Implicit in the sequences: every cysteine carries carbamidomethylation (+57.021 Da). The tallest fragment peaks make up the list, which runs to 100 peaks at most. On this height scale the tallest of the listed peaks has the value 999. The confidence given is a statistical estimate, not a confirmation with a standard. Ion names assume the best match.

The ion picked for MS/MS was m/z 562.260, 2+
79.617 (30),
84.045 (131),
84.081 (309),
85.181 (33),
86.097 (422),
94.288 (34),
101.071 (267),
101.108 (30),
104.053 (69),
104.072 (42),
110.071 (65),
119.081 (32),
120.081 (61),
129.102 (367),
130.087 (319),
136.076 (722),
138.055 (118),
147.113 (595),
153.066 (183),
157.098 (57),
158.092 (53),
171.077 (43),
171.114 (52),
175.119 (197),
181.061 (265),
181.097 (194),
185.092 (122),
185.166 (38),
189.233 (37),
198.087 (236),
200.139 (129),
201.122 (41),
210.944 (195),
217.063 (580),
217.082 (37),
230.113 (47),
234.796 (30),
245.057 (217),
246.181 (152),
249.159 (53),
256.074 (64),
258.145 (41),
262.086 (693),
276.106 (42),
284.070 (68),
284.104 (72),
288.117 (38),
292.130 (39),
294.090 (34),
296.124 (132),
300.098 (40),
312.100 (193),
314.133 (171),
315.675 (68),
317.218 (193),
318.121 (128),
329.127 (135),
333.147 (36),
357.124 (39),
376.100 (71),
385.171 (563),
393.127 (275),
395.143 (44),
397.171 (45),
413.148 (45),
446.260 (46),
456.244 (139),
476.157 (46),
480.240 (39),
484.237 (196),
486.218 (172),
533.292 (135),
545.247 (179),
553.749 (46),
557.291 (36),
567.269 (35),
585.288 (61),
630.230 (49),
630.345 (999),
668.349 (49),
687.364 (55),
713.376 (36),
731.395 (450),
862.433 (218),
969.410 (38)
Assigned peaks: 147.113 (y1), 246.181 (y2), 317.218 (y3), 446.260 (y4), 533.292 (y5), 630.345 (y6), 315.675 (y6²⁺), 731.395 (y7), 862.433 (y8), 262.086 (b2), 393.127 (b3), 129.102 (y1-H2O), 130.087 (y1-NH3), 258.145 (y5-H2O²⁺), 713.376 (y7-H2O), 198.087 (b2-CH4SO), 245.057 (b2-NH3), 329.127 (b3-CH4SO), 376.100 (b3-NH3), 553.749 (prec-NH3²⁺), 288.117 (SEA internal), 296.124 (PSE-H2O internal), 314.133 (PSE internal), 385.171 (PSEA internal), 484.237 (PSEAV internal), 84.045 (immonium E-H2O), 84.081 (immonium K-NH3), 101.108 (immonium K), 104.053 (immonium M)
Best candidate: M(+15.99)NMTPSEAVK [0.99]
Molecular formula: C45H78N12O17S2; Matched intensity: 54%; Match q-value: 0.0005; Precursor neutral mass: 1122.505 Da; Stretches of unproven order: M1-N2

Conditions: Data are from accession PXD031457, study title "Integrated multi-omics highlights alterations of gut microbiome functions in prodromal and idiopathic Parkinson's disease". Sample details: organism: human gut metagenome; material: feces. Enzymatic digestion was performed using trypsin. The spectra were recorded on Q Exactive HF.